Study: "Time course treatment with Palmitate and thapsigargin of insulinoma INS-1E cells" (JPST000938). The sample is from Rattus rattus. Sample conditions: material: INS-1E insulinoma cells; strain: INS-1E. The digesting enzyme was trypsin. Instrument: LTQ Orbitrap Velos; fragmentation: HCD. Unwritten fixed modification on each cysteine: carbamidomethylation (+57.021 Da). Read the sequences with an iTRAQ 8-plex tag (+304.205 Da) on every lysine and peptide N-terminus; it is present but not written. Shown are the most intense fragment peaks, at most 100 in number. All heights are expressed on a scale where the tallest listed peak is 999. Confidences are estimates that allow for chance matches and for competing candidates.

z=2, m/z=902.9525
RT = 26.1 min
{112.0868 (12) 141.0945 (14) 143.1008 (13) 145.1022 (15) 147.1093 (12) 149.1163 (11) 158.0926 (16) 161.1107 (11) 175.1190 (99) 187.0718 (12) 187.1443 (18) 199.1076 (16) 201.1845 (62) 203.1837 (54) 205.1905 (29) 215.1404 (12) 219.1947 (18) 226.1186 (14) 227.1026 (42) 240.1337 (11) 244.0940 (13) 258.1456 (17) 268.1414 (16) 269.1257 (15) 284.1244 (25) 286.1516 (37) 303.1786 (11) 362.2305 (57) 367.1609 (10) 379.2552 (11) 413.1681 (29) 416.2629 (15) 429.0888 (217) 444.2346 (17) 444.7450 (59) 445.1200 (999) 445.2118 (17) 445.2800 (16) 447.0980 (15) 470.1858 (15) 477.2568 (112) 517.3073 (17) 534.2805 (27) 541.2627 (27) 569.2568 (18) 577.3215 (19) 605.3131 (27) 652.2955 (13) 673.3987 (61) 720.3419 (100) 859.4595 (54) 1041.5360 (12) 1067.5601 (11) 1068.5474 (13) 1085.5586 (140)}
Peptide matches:
#1 GDGADPEGEGVTLQR (prob. 0.99)
Modifications: only the fixed ones | Chemical formula: C67[13C]7H121N22[15N]O29 | Calculated mass: 1803.8906 Da | Error: -0.1 ppm | Share of listed intensity explained: 35% | Cleavages seen: 11 of 14 | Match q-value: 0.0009 | Measured neutral mass: 1803.890 Da | Order not fixed by the main ion series: P6-E7, G8-E9, G10-V11
What each peak is: y1 at 175.1190 | y2 at 303.1786 | y3 at 416.2629 | y4 at 517.3073 | y6 at 673.3987 | y8 at 859.4595 | y10 at 1085.5586 | b1 at 362.2305 | b2 at 477.2568 | b3 at 534.2805 | b4 at 605.3131 | b5 at 720.3419 | y1-NH3 at 158.0926 | y2-NH3 at 286.1516 | y10-H2O at 1067.5601 | y10-NH3 at 1068.5474 | a4 at 577.3215 | int. GVT-H2O at 240.1337 | int. DGA at 244.0940 | int. GVT at 258.1456 | int. ADP at 284.1244 | int. ADPE at 413.1681 | int. PEGEG at 470.1858 | int. PEGEGV at 569.2568 | imm. R-NH3 at 112.0868